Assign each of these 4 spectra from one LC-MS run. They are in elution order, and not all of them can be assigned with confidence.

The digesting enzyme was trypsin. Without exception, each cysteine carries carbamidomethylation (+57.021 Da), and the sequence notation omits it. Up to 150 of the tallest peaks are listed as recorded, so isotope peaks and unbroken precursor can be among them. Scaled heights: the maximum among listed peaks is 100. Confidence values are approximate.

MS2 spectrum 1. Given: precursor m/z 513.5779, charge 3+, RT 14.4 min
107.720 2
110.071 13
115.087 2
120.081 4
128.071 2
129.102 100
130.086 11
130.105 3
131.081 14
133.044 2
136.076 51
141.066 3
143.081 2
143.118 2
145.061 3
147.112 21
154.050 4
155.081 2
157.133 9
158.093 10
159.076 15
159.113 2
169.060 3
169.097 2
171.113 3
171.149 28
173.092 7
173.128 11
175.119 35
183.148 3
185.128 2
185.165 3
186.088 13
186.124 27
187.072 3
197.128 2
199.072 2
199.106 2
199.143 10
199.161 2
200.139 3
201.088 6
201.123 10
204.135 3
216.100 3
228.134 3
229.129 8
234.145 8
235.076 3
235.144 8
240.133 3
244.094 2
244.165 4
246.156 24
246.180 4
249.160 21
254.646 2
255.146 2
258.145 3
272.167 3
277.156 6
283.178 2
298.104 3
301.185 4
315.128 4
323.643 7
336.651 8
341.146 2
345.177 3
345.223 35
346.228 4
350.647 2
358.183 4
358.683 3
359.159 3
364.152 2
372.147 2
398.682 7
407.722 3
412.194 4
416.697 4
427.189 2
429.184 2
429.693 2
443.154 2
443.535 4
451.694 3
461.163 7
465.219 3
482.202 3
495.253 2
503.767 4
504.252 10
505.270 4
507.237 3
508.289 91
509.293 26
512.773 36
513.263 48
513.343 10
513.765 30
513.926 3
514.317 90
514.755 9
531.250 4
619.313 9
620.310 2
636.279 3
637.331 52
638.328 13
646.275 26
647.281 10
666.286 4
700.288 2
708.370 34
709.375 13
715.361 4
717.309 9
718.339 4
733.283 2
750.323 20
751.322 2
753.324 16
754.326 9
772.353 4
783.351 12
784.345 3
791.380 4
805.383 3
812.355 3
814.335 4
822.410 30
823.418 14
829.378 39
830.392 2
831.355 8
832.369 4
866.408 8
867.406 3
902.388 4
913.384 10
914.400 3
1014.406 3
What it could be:
* GKSGSNDANAEYVAR (99%)
Precursor neutral mass: 1537.712 Da
Stretches of unproven order: G1-K2, S3-N6
Assigned peaks: 508.289 (y(4)), 637.331 (y(5)), 136.076 (Y immonium), 175.119 (y(1)), 345.223 (y(3)), 708.370 (y(6)), 822.410 (y(7)), 186.124 (b(2)), 646.275 (b(7)), 509.293 (y(4) isotope), 246.156 (y(2)), 159.076 (internal DA-CO), 823.418 (y(7) isotope), 186.088 (internal AN), 709.375 (y(6) isotope), 647.281 (b(7) isotope), 158.093 (y(1)-NH3), 619.313 (y(5)-H2O), 717.309 (b(8)), 831.355 (b(9)), 229.129 (y(2)-NH3), 323.643 (b(7)(2+)), 173.092 (internal AE-CO), 201.088 (internal AE), 315.128 (b(7)-NH3(2+)), 346.228 (y(3) isotope), 902.388 (b(10)), 531.250 (b(6)), 814.335 (b(9)-NH3), 805.383 (y(7)-NH3), 145.061 (internal SG), 171.113 (internal VA), 359.159 (b(8)(2+)), 187.072 (internal DA), 1014.406 (b(11)-NH3), 451.694 (b(10)(2+)), 169.097 (b(2)-NH3), 350.647 (b(8)-NH3(2+)), 364.152 (internal AEY), 254.646 (y(4)(2+)), 700.288 (b(8)-NH3), 143.118 (internal VA-CO)

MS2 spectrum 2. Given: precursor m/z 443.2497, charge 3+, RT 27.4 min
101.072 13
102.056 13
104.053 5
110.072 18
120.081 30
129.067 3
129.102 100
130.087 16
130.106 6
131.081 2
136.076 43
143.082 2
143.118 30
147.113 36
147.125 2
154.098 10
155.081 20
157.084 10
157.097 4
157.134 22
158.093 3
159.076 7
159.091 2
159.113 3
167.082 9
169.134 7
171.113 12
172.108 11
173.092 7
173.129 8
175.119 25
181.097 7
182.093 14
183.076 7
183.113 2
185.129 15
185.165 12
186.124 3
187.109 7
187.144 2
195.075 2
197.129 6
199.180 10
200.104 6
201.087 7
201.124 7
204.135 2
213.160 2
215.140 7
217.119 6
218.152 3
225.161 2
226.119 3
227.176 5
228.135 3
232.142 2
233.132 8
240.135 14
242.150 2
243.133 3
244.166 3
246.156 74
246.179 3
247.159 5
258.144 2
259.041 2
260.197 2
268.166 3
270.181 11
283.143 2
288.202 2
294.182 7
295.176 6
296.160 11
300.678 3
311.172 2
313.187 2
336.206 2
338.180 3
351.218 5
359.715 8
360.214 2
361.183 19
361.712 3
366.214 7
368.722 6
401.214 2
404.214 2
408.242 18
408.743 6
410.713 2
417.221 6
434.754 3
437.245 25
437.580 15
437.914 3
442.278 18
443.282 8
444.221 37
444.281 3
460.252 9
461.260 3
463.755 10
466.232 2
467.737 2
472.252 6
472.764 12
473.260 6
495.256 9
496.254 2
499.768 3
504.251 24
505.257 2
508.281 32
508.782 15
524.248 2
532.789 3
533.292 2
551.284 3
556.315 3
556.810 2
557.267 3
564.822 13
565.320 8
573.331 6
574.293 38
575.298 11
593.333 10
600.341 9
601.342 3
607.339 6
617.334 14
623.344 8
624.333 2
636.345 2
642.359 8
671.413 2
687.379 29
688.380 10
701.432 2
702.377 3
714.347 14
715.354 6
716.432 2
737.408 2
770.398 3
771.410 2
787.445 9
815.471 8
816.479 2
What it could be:
* QALAEKLNVDAR (99%)
Precursor neutral mass: 1326.727 Da
Stretches of unproven order: none
Assigned peaks: 246.156 (y(2)), 574.293 (y(5)), 508.281 (y(9)(2+)), 687.379 (y(6)), 175.119 (y(1)), 437.245 (p-H2O(3+)), 361.183 (y(3)), 408.242 (y(7)(2+)), 437.580 (p-H2O(3+) isotope), 508.782 (y(9)(2+) isotope), 182.093 (b(2)-H2O), 564.822 (y(10)(2+)), 102.056 (E immonium), 101.072 (a(1)), 472.764 (y(8)(2+)), 296.160 (b(3)-NH3), 575.298 (y(5) isotope), 172.108 (a(2)), 463.755 (y(8)-H2O(2+)), 688.380 (y(6) isotope), 460.252 (y(4)), 600.341 (y(11)(2+)), 495.256 (b(5)-H2O), 565.320 (y(10)(2+) isotope), 815.471 (y(7)), 623.344 (b(6)-H2O), 181.097 (y(3)(2+)), 183.076 (b(2)-NH3), 366.214 (b(4)-H2O), 200.104 (b(2)), 295.176 (b(3)-H2O), 368.722 (b(7)-H2O(2+)), 408.743 (y(7)(2+) isotope), 247.159 (y(2) isotope), 532.789 (b(10)-H2O(2+)), 434.754 (b(8)(2+)), 437.914 (p-H2O(3+) 2nd isotope), 557.267 (y(5)-NH3), 461.260 (y(4) isotope), 556.315 (y(10)-NH3(2+)), 499.768 (y(9)-NH3(2+)), 158.093 (y(1)-NH3), 816.479 (y(7) isotope), 313.187 (b(3)), 624.333 (b(6)-NH3), 533.292 (b(10)-H2O(2+) isotope)

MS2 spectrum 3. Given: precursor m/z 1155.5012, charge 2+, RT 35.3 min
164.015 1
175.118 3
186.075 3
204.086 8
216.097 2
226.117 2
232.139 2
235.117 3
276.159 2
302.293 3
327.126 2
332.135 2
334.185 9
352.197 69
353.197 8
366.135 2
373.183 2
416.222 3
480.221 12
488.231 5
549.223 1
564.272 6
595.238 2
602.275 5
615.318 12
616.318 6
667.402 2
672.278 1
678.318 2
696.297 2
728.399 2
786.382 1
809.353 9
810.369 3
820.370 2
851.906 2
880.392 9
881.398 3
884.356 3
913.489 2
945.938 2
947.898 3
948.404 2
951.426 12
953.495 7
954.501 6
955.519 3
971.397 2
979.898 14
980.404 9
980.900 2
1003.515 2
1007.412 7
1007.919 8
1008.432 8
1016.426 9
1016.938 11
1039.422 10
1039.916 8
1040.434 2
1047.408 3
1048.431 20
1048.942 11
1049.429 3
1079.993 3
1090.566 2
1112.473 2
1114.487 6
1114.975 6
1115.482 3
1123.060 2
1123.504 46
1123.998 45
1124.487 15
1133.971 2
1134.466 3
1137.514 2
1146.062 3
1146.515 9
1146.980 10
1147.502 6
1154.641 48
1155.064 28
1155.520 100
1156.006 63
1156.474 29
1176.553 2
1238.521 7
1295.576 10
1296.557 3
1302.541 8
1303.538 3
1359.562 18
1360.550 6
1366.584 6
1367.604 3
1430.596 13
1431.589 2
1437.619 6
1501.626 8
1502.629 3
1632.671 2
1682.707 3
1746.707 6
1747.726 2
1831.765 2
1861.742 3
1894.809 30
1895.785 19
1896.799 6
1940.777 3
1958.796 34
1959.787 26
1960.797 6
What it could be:
* TLHPDNMAAGPASYGMTDTM(ox)GR (99%)
Precursor neutral mass: 2308.988 Da
Stretches of unproven order: T1-L2, P11-S13, G15-M16, T17-D18, T19-M20
Assigned peaks: 352.197 (b(3)), 1123.504 (p-CH4SO(2+)), 1123.998 (p-CH4SO(2+) isotope), 1958.796 (y(19)), 1959.787 (y(19) isotope), 1048.431 (y(20)(2+)), 1359.562 (y(13)), 979.898 (y(19)(2+)), 1430.596 (y(14)), 480.221 (y(4)), 951.426 (b(9)), 1048.942 (y(20)(2+) isotope), 1039.422 (y(20)-H2O(2+)), 1146.980 (p-NH3(2+)), 980.404 (y(19)(2+) isotope), 809.353 (b(7)), 880.392 (b(8)), 1016.426 (y(20)-CH4SO(2+)), 334.185 (b(3)-H2O), 1039.916 (y(20)-H2O(2+) isotope), 353.197 (b(3) isotope), 1501.626 (y(15)), 1302.541 (y(12)), 1960.797 (y(19) 2nd isotope), 564.272 (b(5)), 1746.707 (y(17)), 416.222 (y(4)-CH4SO), 1502.629 (y(15) isotope), 175.118 (y(1)), 1682.707 (y(17)-CH4SO), 1303.538 (y(12) isotope), 884.356 (y(8)), 1861.742 (y(18)), 881.398 (b(8) isotope), 947.898 (y(19)-CH4SO(2+)), 1940.777 (y(19)-H2O), 1047.408 (y(9)), 235.117 (internal HP), 1632.671 (y(16)), 1431.589 (y(14) isotope), 696.297 (y(6)), 948.404 (y(19)-CH4SO(2+) isotope), 678.318 (b(6)), 980.900 (y(19)(2+) 2nd isotope), 971.397 (y(19)-NH3(2+)), 232.139 (y(2)), 327.126 (internal PDN), 226.117 (internal AGP)

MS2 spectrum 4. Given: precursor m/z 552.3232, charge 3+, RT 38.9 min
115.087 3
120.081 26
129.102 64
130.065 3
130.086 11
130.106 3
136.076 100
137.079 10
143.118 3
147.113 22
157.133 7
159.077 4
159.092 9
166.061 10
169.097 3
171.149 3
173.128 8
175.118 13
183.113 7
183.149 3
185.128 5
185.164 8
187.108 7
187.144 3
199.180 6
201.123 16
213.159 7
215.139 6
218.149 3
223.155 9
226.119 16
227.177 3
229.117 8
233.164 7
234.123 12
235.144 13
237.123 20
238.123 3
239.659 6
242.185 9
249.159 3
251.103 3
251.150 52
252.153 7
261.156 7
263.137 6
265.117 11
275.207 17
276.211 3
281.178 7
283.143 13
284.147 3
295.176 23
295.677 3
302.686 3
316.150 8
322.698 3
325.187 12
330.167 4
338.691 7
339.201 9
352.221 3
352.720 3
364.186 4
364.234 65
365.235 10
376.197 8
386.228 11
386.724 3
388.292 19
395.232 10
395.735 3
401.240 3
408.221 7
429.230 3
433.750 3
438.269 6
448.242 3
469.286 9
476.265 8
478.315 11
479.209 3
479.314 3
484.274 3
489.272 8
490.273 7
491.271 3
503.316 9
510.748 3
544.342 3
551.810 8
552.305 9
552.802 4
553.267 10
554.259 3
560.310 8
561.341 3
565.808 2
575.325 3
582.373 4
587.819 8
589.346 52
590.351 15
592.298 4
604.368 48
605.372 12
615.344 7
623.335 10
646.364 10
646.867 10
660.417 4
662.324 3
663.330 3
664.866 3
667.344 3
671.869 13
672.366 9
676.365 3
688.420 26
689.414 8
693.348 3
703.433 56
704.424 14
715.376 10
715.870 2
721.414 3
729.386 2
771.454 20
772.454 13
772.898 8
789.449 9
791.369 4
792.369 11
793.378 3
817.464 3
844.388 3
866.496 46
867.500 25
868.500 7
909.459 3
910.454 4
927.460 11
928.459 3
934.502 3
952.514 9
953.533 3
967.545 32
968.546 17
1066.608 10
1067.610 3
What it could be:
* IQVHPYKSILSELK (70%)
* none of these (30%)
Precursor neutral mass: 1653.948 Da
Assigned peaks: 136.076 (Y immonium), 129.102 (y(1)-H2O), 589.346 (y(5)), 866.496 (b(7)), 867.500 (b(7) isotope), 295.176 (y(5)(2+)), 147.113 (y(1)), 771.454 (y(7)-H2O), 590.351 (y(5) isotope), 772.454 (y(7)-H2O isotope), 386.228 (y(7)-H2O(2+)), 130.086 (y(1)-NH3), 1066.608 (b(9)), 137.079 (Y immonium isotope), 395.232 (y(7)(2+)), 242.185 (y(2)-H2O), 789.449 (y(7)), 476.265 (y(4)), 868.500 (b(7) 2nd isotope), 295.677 (y(5)(2+) isotope), 575.325 (b(5)), 130.106 (y(1)-H2O isotope), 433.750 (b(7)(2+)), 395.735 (y(7)(2+) isotope), 386.724 (y(7)-NH3(2+)), 1067.610 (b(9) isotope)